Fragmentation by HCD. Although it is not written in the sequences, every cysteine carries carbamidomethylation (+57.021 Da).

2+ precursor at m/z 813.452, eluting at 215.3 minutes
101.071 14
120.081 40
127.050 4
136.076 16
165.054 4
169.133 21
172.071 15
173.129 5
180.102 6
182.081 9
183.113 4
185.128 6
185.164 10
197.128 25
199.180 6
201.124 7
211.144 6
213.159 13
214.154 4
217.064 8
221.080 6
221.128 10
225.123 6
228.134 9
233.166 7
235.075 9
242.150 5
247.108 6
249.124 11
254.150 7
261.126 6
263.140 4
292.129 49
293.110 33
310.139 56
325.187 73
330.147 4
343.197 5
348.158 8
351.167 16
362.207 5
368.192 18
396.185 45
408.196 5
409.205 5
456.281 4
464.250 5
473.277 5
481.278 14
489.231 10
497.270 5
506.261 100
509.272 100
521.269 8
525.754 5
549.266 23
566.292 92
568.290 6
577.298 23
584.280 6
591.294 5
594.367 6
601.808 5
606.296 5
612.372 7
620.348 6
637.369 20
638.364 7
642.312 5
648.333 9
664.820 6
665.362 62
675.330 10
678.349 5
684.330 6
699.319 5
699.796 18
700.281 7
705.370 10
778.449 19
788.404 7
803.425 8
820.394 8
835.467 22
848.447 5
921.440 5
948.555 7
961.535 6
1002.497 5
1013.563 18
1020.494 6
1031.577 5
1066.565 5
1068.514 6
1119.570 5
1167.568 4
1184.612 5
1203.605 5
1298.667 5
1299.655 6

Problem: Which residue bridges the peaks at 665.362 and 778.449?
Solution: Here the gap is 113.087, a match for leucine or isoleucine (L/I) with its residue mass of 113.084.

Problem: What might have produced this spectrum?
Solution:
1. [-17.0265]-QLGNLGVLGITAPVQY (99%)

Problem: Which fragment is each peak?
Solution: [(101.07, "immonium Q"), (136.08, "immonium Y"), (172.07, "internal GN"), (182.08, "y1"), (185.16, "internal VL-CO"), (197.13, "a2"), (213.16, "internal VL"), (225.12, "b2"), (228.13, "internal NL"), (254.15, "a3"), (292.13, "y2-H2O"), (293.11, "y2-NH3"), (310.14, "y2"), (325.19, "internal PVQ"), (343.20, "internal GITA"), (368.19, "a4"), (396.19, "b4"), (409.21, "y3"), (481.28, "a5"), (489.23, "y4-NH3"), (506.26, "y4"), (509.27, "b5"), (549.27, "b6-NH3"), (566.29, "b6"), (577.30, "y5"), (637.37, "a7"), (648.33, "b7-NH3"), (665.36, "b7"), (678.35, "y6"), (778.45, "b8"), (835.47, "b9"), (848.45, "y8"), (948.56, "b10"), (961.54, "y9")]

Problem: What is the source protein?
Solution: Isovaleryl-CoA dehydrogenase, mitochondrial (IVD, P26440), residues 86 to 101.

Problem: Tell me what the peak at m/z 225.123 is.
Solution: The peak at m/z 225.123 is the ion b2, which here means the first 2 residues (QL), charge 1+.

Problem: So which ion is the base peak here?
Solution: It is b5 at m/z 509.272: the first 5 residues (QLGNL), charge 1+.